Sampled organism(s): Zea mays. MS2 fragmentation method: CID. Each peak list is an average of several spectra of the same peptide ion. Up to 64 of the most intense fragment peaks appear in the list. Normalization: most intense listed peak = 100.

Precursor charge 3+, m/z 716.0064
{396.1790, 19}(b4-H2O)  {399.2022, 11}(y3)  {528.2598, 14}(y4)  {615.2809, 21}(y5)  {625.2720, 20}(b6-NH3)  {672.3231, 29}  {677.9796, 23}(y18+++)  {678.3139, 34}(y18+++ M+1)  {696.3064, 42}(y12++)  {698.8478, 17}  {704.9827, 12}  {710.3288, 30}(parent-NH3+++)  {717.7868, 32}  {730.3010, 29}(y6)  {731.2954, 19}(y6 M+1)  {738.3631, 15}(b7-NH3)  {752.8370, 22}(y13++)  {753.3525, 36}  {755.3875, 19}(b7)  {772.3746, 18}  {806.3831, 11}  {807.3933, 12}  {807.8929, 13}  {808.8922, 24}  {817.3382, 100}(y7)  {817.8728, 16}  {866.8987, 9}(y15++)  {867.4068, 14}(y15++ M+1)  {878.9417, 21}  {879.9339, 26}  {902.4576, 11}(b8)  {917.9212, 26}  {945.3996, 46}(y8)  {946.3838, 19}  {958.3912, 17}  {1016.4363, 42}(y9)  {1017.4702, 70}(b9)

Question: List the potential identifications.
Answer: NPTTVELFDIAQSN(+0.98)SEHSR
ID confidence: 98%